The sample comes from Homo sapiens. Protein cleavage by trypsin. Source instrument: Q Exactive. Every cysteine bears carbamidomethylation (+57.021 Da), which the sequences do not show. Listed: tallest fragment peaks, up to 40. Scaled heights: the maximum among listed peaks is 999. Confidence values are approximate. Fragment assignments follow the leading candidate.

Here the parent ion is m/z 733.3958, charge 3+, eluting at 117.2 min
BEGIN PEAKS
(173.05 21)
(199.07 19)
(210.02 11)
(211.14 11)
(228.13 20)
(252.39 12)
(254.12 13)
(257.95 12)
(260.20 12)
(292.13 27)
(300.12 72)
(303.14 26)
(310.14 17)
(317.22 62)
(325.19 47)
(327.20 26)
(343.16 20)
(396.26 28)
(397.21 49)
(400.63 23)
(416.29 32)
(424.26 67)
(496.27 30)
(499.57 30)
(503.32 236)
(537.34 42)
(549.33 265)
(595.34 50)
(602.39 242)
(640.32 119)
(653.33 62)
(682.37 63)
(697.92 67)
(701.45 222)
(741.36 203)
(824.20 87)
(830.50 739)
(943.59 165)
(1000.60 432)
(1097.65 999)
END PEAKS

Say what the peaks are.
mz,ion
260.20,y2
317.22,y3
416.29,y4
503.32,y5
602.39,y6
701.45,y7
830.50,y8
1000.60,y10
1097.65,y11
549.33,y11^2
199.07,b2-H2O
300.12,b3-H2O
211.14,internal-PL
228.13,internal-LN
325.19,internal-PLN
327.20,internal-LNV
397.21,internal-PGIQ(deam)
424.26,internal-PLNV

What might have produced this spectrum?
DTTPLNVLCSPGIQ(deam)VVSVGIK, confident

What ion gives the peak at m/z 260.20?
m/z: 260.20 | Ion: y2 | Description: the last 2 residues (IK), charge 1+

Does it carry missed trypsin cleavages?
Count: 0.

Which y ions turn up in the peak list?
y2, y3, y4, y5, y6, y7, y8, y10 and y11.

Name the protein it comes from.
Collagen alpha-1(VI) chain (COL6A1, P12109), residues 737 to 757.